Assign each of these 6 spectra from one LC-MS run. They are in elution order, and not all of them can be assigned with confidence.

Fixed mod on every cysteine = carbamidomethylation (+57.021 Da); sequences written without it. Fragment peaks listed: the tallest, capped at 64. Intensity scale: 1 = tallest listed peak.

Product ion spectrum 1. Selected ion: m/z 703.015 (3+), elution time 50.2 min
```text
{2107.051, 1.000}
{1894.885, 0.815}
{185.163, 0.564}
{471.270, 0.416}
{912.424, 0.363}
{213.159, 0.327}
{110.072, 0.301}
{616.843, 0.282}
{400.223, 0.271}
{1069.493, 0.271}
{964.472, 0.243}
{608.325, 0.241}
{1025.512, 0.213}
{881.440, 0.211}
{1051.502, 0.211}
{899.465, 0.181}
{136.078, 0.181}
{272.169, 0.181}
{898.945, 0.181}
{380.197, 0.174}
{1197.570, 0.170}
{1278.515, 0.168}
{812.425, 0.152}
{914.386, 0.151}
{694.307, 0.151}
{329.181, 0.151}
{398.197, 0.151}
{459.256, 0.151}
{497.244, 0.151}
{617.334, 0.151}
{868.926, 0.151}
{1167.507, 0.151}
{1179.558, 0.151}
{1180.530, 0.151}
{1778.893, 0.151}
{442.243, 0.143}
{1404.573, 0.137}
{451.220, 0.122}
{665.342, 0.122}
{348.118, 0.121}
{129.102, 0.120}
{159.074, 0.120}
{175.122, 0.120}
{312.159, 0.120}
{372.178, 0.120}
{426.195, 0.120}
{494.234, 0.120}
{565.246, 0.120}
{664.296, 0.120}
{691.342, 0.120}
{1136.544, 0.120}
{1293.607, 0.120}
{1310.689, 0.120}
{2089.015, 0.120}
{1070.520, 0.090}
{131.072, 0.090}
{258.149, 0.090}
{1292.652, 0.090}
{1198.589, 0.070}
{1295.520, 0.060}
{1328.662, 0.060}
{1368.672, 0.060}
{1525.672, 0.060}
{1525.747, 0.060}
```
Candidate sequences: {"VIASTGGLLQSTS[Phospho]FGHAGAPR": "60%", "VIASTGGLLQS[Phospho]TSFGHAGAPR": "15%", "VIASTGGLLQST[Phospho]SFGHAGAPR": "15%"}
Peak annotations (top candidate):
```text
{2107.051, 1.000} (none)
{1894.885, 0.815} (y19)
{185.163, 0.564} (a2)
{471.270, 0.416} (y5)
{912.424, 0.363} (y18^2+)
{213.159, 0.327} (b2)
{110.072, 0.301} (imm H)
{616.843, 0.282} (none)
{400.223, 0.271} (y4)
{1069.493, 0.271} (none)
{964.472, 0.243} (none)
{608.325, 0.241} (y6)
{1025.512, 0.213} (none)
{881.440, 0.211} (y9-H3PO4)
{1051.502, 0.211} (none)
{899.465, 0.181} (none)
{136.078, 0.181} (none)
{272.169, 0.181} (y2)
{898.945, 0.181} (y19-H3PO4^2+)
{380.197, 0.174} (none)
{1197.570, 0.170} (y12-H3PO4)
{1278.515, 0.168} (y12-NH3)
{812.425, 0.152} (y8)
{914.386, 0.151} (none)
{694.307, 0.151} (none)
{329.181, 0.151} (int. LQS)
{398.197, 0.151} (y8-NH3^2+)
{459.256, 0.151} (none)
{497.244, 0.151} (none)
{617.334, 0.151} (none)
{868.926, 0.151} (y17^2+)
{1167.507, 0.151} (y11)
{1179.558, 0.151} (none)
{1180.530, 0.151} (none)
{1778.893, 0.151} (none)
{442.243, 0.143} (none)
{1404.573, 0.137} (none)
{451.220, 0.122} (none)
{665.342, 0.122} (y7)
{348.118, 0.121} (none)
{129.102, 0.120} (none)
{159.074, 0.120} (none)
{175.122, 0.120} (y1)
{312.159, 0.120} (none)
{372.178, 0.120} (none)
{426.195, 0.120} (none)
{494.234, 0.120} (none)
{565.246, 0.120} (none)
{664.296, 0.120} (none)
{691.342, 0.120} (none)
{1136.544, 0.120} (none)
{1293.607, 0.120} (none)
{1310.689, 0.120} (none)
{2089.015, 0.120} (none)
{1070.520, 0.090} (none)
{131.072, 0.090} (none)
{258.149, 0.090} (none)
{1292.652, 0.090} (none)
{1198.589, 0.070} (none)
{1295.520, 0.060} (none)
{1328.662, 0.060} (none)
{1368.672, 0.060} (none)
{1525.672, 0.060} (none)
{1525.747, 0.060} (none)
```

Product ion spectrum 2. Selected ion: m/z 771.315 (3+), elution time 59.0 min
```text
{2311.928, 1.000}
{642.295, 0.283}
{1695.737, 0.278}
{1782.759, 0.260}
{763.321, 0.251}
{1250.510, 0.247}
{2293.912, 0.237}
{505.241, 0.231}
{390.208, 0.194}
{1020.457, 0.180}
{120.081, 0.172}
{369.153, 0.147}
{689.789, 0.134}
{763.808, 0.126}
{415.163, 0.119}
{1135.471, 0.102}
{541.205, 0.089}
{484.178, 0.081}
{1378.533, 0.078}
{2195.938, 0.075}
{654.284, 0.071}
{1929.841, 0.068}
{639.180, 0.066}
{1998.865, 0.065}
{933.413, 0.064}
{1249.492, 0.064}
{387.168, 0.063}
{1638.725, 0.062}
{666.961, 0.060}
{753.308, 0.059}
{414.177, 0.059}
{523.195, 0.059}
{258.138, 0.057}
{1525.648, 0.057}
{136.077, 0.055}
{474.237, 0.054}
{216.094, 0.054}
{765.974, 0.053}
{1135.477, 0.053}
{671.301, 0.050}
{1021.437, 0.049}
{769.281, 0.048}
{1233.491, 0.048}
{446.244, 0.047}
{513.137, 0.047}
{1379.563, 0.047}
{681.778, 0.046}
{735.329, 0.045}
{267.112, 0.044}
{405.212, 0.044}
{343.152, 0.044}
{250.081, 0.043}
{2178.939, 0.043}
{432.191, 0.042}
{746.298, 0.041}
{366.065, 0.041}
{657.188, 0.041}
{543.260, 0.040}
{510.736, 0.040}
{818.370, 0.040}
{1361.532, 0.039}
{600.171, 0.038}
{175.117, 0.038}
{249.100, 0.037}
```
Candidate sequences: {"QSS[Phospho]FSGLFQDDSYQHDTNR": "75%", "QS[Phospho]SFSGLFQDDSYQHDTNR": "20%"}
Peak annotations (top candidate):
```text
{2311.928, 1.000} (prec)
{642.295, 0.283} (y5)
{1695.737, 0.278} (y14)
{1782.759, 0.260} (y15)
{763.321, 0.251} (y12^2+)
{1250.510, 0.247} (y10)
{2293.912, 0.237} (none)
{505.241, 0.231} (y4)
{390.208, 0.194} (y3)
{1020.457, 0.180} (y8)
{120.081, 0.172} (imm F)
{369.153, 0.147} (none)
{689.789, 0.134} (y11^2+)
{763.808, 0.126} (none)
{415.163, 0.119} (none)
{1135.471, 0.102} (none)
{541.205, 0.089} (none)
{484.178, 0.081} (none)
{1378.533, 0.078} (none)
{2195.938, 0.075} (none)
{654.284, 0.071} (none)
{1929.841, 0.068} (y16)
{639.180, 0.066} (none)
{1998.865, 0.065} (y17-H3PO4)
{933.413, 0.064} (y7)
{1249.492, 0.064} (none)
{387.168, 0.063} (none)
{1638.725, 0.062} (y13)
{666.961, 0.060} (none)
{753.308, 0.059} (none)
{414.177, 0.059} (none)
{523.195, 0.059} (none)
{258.138, 0.057} (none)
{1525.648, 0.057} (y12)
{136.077, 0.055} (imm Y)
{474.237, 0.054} (none)
{216.094, 0.054} (b2)
{765.974, 0.053} (none)
{1135.477, 0.053} (y9)
{671.301, 0.050} (none)
{1021.437, 0.049} (none)
{769.281, 0.048} (b7-H2O)
{1233.491, 0.048} (y10-NH3)
{446.244, 0.047} (int. GLFQ)
{513.137, 0.047} (b4-NH3)
{1379.563, 0.047} (none)
{681.778, 0.046} (none)
{735.329, 0.045} (none)
{267.112, 0.044} (none)
{405.212, 0.044} (int. FSGL)
{343.152, 0.044} (none)
{250.081, 0.043} (none)
{2178.939, 0.043} (none)
{432.191, 0.042} (b4-H3PO4)
{746.298, 0.041} (none)
{366.065, 0.041} (b3-NH3)
{657.188, 0.041} (b6-NH3)
{543.260, 0.040} (none)
{510.736, 0.040} (y8^2+)
{818.370, 0.040} (none)
{1361.532, 0.039} (y11-NH3)
{600.171, 0.038} (b5-NH3)
{175.117, 0.038} (y1)
{249.100, 0.037} (none)
```

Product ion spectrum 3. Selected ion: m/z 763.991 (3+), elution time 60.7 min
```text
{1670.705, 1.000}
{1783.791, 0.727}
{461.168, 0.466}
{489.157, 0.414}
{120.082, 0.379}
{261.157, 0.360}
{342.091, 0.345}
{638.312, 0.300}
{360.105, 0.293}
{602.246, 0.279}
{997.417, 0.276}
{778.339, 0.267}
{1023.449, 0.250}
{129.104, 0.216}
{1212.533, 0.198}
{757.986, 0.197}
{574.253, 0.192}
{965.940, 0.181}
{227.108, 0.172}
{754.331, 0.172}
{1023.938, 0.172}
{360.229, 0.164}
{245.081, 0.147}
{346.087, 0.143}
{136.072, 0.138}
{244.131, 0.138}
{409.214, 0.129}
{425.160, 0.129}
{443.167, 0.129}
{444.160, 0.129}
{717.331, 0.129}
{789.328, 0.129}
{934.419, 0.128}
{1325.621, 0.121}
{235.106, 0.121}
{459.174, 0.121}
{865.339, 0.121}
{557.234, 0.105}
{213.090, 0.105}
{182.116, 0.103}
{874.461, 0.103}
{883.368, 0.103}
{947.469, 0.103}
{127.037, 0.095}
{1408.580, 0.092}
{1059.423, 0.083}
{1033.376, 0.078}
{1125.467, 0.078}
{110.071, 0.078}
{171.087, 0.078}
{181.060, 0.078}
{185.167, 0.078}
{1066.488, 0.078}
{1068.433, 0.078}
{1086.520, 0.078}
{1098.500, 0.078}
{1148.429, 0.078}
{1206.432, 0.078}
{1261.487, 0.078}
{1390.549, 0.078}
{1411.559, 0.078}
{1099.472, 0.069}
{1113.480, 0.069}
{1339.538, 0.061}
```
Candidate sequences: {"EDDFLDDDLSKDEDDYVNK": "99%"}
Elemental formula: C96H140N22O43
Peak annotations:
```text
{1670.705, 1.000} (y14)
{1783.791, 0.727} (y15)
{461.168, 0.466} (none)
{489.157, 0.414} (b4-H2O)
{120.082, 0.379} (imm F)
{261.157, 0.360} (y2)
{342.091, 0.345} (b3-H2O)
{638.312, 0.300} (y5)
{360.105, 0.293} (b3)
{602.246, 0.279} (b5-H2O)
{997.417, 0.276} (y8)
{778.339, 0.267} (y13^2+)
{1023.449, 0.250} (y17^2+)
{129.104, 0.216} (y1-H2O)
{1212.533, 0.198} (y10)
{757.986, 0.197} (prec-H2O^3+)
{574.253, 0.192} (none)
{965.940, 0.181} (y16^2+)
{227.108, 0.172} (none)
{754.331, 0.172} (none)
{1023.938, 0.172} (none)
{360.229, 0.164} (y3)
{245.081, 0.147} (b2)
{346.087, 0.143} (int. DDD)
{136.072, 0.138} (none)
{244.131, 0.138} (y2-NH3)
{409.214, 0.129} (none)
{425.160, 0.129} (none)
{443.167, 0.129} (none)
{444.160, 0.129} (none)
{717.331, 0.129} (none)
{789.328, 0.129} (none)
{934.419, 0.128} (none)
{1325.621, 0.121} (y11)
{235.106, 0.121} (none)
{459.174, 0.121} (int. LDDD)
{865.339, 0.121} (none)
{557.234, 0.105} (none)
{213.090, 0.105} (none)
{182.116, 0.103} (none)
{874.461, 0.103} (none)
{883.368, 0.103} (none)
{947.469, 0.103} (none)
{127.037, 0.095} (none)
{1408.580, 0.092} (b12)
{1059.423, 0.083} (none)
{1033.376, 0.078} (none)
{1125.467, 0.078} (none)
{110.071, 0.078} (none)
{171.087, 0.078} (none)
{181.060, 0.078} (none)
{185.167, 0.078} (none)
{1066.488, 0.078} (none)
{1068.433, 0.078} (none)
{1086.520, 0.078} (none)
{1098.500, 0.078} (none)
{1148.429, 0.078} (none)
{1206.432, 0.078} (none)
{1261.487, 0.078} (none)
{1390.549, 0.078} (b12-H2O)
{1411.559, 0.078} (none)
{1099.472, 0.069} (none)
{1113.480, 0.069} (none)
{1339.538, 0.061} (none)
```

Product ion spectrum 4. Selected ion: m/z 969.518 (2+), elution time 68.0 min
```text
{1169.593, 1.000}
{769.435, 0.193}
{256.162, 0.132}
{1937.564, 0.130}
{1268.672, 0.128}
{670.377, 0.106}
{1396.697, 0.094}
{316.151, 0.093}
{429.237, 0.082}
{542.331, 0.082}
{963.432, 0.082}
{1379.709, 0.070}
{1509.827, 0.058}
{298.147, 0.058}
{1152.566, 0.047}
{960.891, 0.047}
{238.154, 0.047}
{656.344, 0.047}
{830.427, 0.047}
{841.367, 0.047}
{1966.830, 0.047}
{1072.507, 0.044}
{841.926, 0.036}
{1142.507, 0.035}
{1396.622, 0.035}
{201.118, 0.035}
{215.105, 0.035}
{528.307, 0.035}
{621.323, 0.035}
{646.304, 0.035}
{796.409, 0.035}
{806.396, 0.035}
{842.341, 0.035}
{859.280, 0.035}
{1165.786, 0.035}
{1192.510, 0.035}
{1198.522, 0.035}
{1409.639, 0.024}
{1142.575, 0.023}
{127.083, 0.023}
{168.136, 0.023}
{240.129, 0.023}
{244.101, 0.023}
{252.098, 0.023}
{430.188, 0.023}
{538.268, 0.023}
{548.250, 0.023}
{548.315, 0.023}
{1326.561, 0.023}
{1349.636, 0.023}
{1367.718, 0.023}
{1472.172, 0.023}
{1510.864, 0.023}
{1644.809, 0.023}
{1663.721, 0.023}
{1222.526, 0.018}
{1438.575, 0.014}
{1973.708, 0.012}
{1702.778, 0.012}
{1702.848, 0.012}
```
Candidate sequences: {"SDILIQVPNGALAGGGGEAAK": "90%"}
Elemental formula: C83H140N24O29
Peak annotations:
```text
{1169.593, 1.000} (y14)
{769.435, 0.193} (b7)
{256.162, 0.132} (none)
{1937.564, 0.130} (none)
{1268.672, 0.128} (y15)
{670.377, 0.106} (b6)
{1396.697, 0.094} (y16)
{316.151, 0.093} (b3)
{429.237, 0.082} (b4)
{542.331, 0.082} (none)
{963.432, 0.082} (none)
{1379.709, 0.070} (y16-NH3)
{1509.827, 0.058} (y17)
{298.147, 0.058} (none)
{1152.566, 0.047} (y14-NH3)
{960.891, 0.047} (none)
{238.154, 0.047} (none)
{656.344, 0.047} (none)
{830.427, 0.047} (y10)
{841.367, 0.047} (none)
{1966.830, 0.047} (none)
{1072.507, 0.044} (none)
{841.926, 0.036} (none)
{1142.507, 0.035} (none)
{1396.622, 0.035} (none)
{201.118, 0.035} (none)
{215.105, 0.035} (none)
{528.307, 0.035} (none)
{621.323, 0.035} (none)
{646.304, 0.035} (y8)
{796.409, 0.035} (none)
{806.396, 0.035} (none)
{842.341, 0.035} (none)
{859.280, 0.035} (none)
{1165.786, 0.035} (none)
{1192.510, 0.035} (none)
{1198.522, 0.035} (none)
{1409.639, 0.024} (none)
{1142.575, 0.023} (none)
{127.083, 0.023} (none)
{168.136, 0.023} (none)
{240.129, 0.023} (none)
{244.101, 0.023} (none)
{252.098, 0.023} (none)
{430.188, 0.023} (none)
{538.268, 0.023} (none)
{548.250, 0.023} (none)
{548.315, 0.023} (none)
{1326.561, 0.023} (none)
{1349.636, 0.023} (none)
{1367.718, 0.023} (none)
{1472.172, 0.023} (none)
{1510.864, 0.023} (none)
{1644.809, 0.023} (none)
{1663.721, 0.023} (none)
{1222.526, 0.018} (none)
{1438.575, 0.014} (none)
{1973.708, 0.012} (none)
{1702.778, 0.012} (none)
{1702.848, 0.012} (b19-H2O)
```

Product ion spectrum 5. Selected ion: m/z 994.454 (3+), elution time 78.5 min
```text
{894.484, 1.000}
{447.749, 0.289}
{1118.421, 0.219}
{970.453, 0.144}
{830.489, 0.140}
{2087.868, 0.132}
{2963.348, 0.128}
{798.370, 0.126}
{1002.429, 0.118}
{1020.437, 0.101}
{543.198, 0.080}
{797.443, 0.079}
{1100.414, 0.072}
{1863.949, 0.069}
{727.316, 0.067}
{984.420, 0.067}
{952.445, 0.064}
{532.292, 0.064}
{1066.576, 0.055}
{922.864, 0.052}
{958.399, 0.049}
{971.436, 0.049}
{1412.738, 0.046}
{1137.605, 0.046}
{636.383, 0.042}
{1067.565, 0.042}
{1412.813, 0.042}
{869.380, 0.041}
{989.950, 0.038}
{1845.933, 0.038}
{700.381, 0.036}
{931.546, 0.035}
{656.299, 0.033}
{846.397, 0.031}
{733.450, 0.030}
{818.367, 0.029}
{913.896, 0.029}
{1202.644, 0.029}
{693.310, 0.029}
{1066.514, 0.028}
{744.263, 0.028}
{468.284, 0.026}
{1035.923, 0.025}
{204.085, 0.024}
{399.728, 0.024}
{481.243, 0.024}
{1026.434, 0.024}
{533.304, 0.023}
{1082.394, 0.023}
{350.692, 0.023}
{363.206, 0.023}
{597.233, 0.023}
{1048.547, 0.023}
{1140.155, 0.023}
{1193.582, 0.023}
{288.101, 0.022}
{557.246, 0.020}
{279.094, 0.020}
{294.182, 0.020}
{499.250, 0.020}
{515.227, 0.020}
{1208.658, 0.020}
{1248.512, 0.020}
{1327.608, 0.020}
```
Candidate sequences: {"S[Phospho]SSLAAM[Oxidation]CTLPGASDDLAAATPPPAPLM[Oxidation]R": "50%", "SSS[Phospho]LAAM[Oxidation]CTLPGASDDLAAATPPPAPLM[Oxidation]R": "20%", "SS[Phospho]SLAAM[Oxidation]CTLPGASDDLAAATPPPAPLM[Oxidation]R": "15%"}
Peak annotations (top candidate):
```text
{894.484, 1.000} (y8)
{447.749, 0.289} (y8^2+)
{1118.421, 0.219} (b10)
{970.453, 0.144} (none)
{830.489, 0.140} (y8-CH4SO)
{2087.868, 0.132} (b21)
{2963.348, 0.128} (none)
{798.370, 0.126} (none)
{1002.429, 0.118} (none)
{1020.437, 0.101} (b10-H3PO4)
{543.198, 0.080} (none)
{797.443, 0.079} (y7)
{1100.414, 0.072} (b10-H2O)
{1863.949, 0.069} (y19)
{727.316, 0.067} (none)
{984.420, 0.067} (none)
{952.445, 0.064} (none)
{532.292, 0.064} (y4)
{1066.576, 0.055} (y10)
{922.864, 0.052} (none)
{958.399, 0.049} (none)
{971.436, 0.049} (none)
{1412.738, 0.046} (none)
{1137.605, 0.046} (y11)
{636.383, 0.042} (y6-CH4SO)
{1067.565, 0.042} (none)
{1412.813, 0.042} (none)
{869.380, 0.041} (none)
{989.950, 0.038} (none)
{1845.933, 0.038} (y19-H2O)
{700.381, 0.036} (y6)
{931.546, 0.035} (none)
{656.299, 0.033} (none)
{846.397, 0.031} (none)
{733.450, 0.030} (none)
{818.367, 0.029} (none)
{913.896, 0.029} (none)
{1202.644, 0.029} (none)
{693.310, 0.029} (none)
{1066.514, 0.028} (none)
{744.263, 0.028} (b7)
{468.284, 0.026} (none)
{1035.923, 0.025} (none)
{204.085, 0.024} (none)
{399.728, 0.024} (none)
{481.243, 0.024} (none)
{1026.434, 0.024} (none)
{533.304, 0.023} (none)
{1082.394, 0.023} (none)
{350.692, 0.023} (y6^2+)
{363.206, 0.023} (int. PPPA)
{597.233, 0.023} (b6)
{1048.547, 0.023} (y10-H2O)
{1140.155, 0.023} (none)
{1193.582, 0.023} (none)
{288.101, 0.022} (none)
{557.246, 0.020} (none)
{279.094, 0.020} (none)
{294.182, 0.020} (none)
{499.250, 0.020} (b6-H3PO4)
{515.227, 0.020} (none)
{1208.658, 0.020} (y12)
{1248.512, 0.020} (none)
{1327.608, 0.020} (none)
```

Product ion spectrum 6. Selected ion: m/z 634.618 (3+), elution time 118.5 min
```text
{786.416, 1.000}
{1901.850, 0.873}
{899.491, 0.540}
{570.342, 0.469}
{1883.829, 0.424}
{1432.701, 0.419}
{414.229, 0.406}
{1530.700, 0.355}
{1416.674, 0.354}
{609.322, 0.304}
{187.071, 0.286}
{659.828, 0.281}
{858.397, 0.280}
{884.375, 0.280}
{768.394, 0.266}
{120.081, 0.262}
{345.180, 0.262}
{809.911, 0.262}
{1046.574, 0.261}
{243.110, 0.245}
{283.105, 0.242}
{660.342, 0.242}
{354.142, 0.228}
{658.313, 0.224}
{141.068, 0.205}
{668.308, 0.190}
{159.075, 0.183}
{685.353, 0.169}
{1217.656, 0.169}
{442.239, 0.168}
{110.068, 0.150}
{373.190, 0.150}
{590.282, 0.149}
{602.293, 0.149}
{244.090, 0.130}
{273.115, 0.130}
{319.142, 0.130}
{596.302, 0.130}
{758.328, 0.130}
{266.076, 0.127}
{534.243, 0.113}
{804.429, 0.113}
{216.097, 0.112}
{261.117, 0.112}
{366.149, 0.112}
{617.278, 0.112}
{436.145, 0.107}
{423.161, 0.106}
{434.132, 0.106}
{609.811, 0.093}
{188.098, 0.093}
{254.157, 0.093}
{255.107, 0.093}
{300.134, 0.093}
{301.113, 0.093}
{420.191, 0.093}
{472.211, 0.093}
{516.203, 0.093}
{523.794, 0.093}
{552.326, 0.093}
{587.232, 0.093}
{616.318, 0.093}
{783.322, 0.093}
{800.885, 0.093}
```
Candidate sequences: {"ADGQNTGNFLTDRPST[Phospho]K": "70%", "ADGQNTGNFLTDRPS[Phospho]TK": "30%"}
Peak annotations (top candidate):
```text
{786.416, 1.000} (y7-H3PO4)
{1901.850, 0.873} (none)
{899.491, 0.540} (y8-H3PO4)
{570.342, 0.469} (y5-H3PO4)
{1883.829, 0.424} (none)
{1432.701, 0.419} (y13-H3PO4)
{414.229, 0.406} (y4-H3PO4)
{1530.700, 0.355} (y13)
{1416.674, 0.354} (y12)
{609.322, 0.304} (y11-H3PO4^2+)
{187.071, 0.286} (b2)
{659.828, 0.281} (y12-H3PO4^2+)
{858.397, 0.280} (y15^2+)
{884.375, 0.280} (y7)
{768.394, 0.266} (none)
{120.081, 0.262} (imm F)
{345.180, 0.262} (none)
{809.911, 0.262} (none)
{1046.574, 0.261} (y9-H3PO4)
{243.110, 0.245} (int. QN)
{283.105, 0.242} (none)
{660.342, 0.242} (none)
{354.142, 0.228} (b4-H2O)
{658.313, 0.224} (y11^2+)
{141.068, 0.205} (none)
{668.308, 0.190} (y5)
{159.075, 0.183} (a2)
{685.353, 0.169} (y6-H3PO4)
{1217.656, 0.169} (none)
{442.239, 0.168} (none)
{110.068, 0.150} (none)
{373.190, 0.150} (none)
{590.282, 0.149} (none)
{602.293, 0.149} (none)
{244.090, 0.130} (b3)
{273.115, 0.130} (none)
{319.142, 0.130} (int. GNF)
{596.302, 0.130} (none)
{758.328, 0.130} (none)
{266.076, 0.127} (none)
{534.243, 0.113} (none)
{804.429, 0.113} (none)
{216.097, 0.112} (a3)
{261.117, 0.112} (none)
{366.149, 0.112} (none)
{617.278, 0.112} (none)
{436.145, 0.107} (none)
{423.161, 0.106} (none)
{434.132, 0.106} (none)
{609.811, 0.093} (none)
{188.098, 0.093} (none)
{254.157, 0.093} (none)
{255.107, 0.093} (none)
{300.134, 0.093} (none)
{301.113, 0.093} (int. DGQ)
{420.191, 0.093} (none)
{472.211, 0.093} (none)
{516.203, 0.093} (none)
{523.794, 0.093} (y9-H3PO4^2+)
{552.326, 0.093} (none)
{587.232, 0.093} (b6)
{616.318, 0.093} (none)
{783.322, 0.093} (none)
{800.885, 0.093} (none)
```

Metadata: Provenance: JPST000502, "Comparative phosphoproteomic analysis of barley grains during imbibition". Embryos from imbibed half-grains were extracted in 8 M urea, digested with Lys-C and trypsin, and SDB-XC desalted. Phosphopeptides were enriched by HAMMOC titania tips and analysed by LC-MS/MS on a TripleTOF 5600. Conditions of this sample: organism: Hordeum vulgare; strain: Golden Promise; material: embryo; extract: phosphopeptide enrichment (HAMMOC, titania). The proteins were cleaved with trypsin. Measurements were performed with TripleTOF 5600 as the instrument.